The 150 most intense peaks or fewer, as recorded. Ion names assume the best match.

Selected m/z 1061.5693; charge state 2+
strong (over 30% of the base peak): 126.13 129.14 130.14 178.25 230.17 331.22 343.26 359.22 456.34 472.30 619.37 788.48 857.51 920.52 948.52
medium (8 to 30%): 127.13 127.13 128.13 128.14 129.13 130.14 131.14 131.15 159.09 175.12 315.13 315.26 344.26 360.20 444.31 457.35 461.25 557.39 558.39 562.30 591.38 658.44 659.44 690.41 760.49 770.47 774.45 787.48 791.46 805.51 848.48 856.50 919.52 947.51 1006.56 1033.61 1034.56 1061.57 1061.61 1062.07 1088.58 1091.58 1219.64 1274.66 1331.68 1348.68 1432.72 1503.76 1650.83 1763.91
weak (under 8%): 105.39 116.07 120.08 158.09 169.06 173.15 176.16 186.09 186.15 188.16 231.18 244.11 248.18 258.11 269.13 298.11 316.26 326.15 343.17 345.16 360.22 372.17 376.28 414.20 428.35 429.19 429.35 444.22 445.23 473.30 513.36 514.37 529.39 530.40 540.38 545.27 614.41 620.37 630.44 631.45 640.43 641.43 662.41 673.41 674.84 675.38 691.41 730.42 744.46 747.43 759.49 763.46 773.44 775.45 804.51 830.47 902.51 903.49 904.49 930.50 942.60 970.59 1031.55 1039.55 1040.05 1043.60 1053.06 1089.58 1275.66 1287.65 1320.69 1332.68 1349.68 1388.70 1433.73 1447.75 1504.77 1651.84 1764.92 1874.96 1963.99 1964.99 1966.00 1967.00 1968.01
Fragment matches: 120.08 imm F, 126.13 reporter ion, 127.13 reporter ion, 127.13 reporter ion, 128.13 reporter ion, 128.14 reporter ion, 129.13 reporter ion, 129.14 reporter ion, 130.14 reporter ion, 130.14 reporter ion, 131.14 reporter ion, 131.15 reporter ion, 158.09 y1-NH3, 159.09 imm W, 175.12 y1, 230.17 cleaved tag, 231.18 cleaved tag iso1, 315.13 int(GQE), 331.22 a1, 343.17 y3-NH3, 345.16 int(TGW), 359.22 b1, 360.20 y3, 360.22 b1 iso1, 372.17 int(WGQ), 414.20 int(GQEV), 429.19 int(GWGQ), 444.22 y4-NH3, 444.31 a2, 445.23 y4-NH3 iso1, 461.25 y4, 472.30 b2, 473.30 b2 iso1, 545.27 y5-NH3, 562.30 y5, 591.38 a3, 619.37 b3, 620.37 b3 iso1, 662.41 a4, 675.38 y6, 690.41 b4, 691.41 b4 iso1, 763.46 a5, 773.44 b5-H2O, 774.45 y7, 775.45 y7 iso1, 791.46 b5, 830.47 b6-H2O, 848.48 b6, 903.49 y8, 904.49 y8 iso1, 1006.56 a7, 1031.55 y9, 1034.56 b7, 1053.06 precursor-NH3++, 1061.57 precursor++, 1062.07 precursor++ iso1, 1088.58 y10, 1089.58 y10 iso1, 1091.58 b8, 1219.64 b9, 1274.66 y11, 1275.66 y11 iso1, 1320.69 a10, 1331.68 y12, 1332.68 y12 iso1, 1348.68 b10, 1349.68 b10 iso1, 1432.72 y13, 1433.73 y13 iso1, 1447.75 b11, 1503.76 y14, 1504.77 y14 iso1, 1650.83 y15, 1651.84 y15 iso1, 1763.91 y16, 1764.92 y16 iso1
What it could be:
- (tmt)-ELFATGWGQEVLTTGQR | 99%
Calculated monoisotopic mass: 2121.1058 Da
Precursor mass error: +8.6 ppm
Matched intensity: 55%
Bond coverage: 15 of 16
Protein: Malonyl CoA-acyl carrier protein transacylase (Dhaf_3818, B8FRS4)
Precursor neutral mass: 2121.124 Da

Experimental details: The material is from Desulfitobacterium hafniense DCB-2. Conditions of this sample: strain: DCB-2; material: cells; extract: OFF-Gel peptide fraction; fraction: 02. The enzyme used for digestion was trypsin. Spectra were recorded on Orbitrap Fusion Lumos using HCD fragmentation.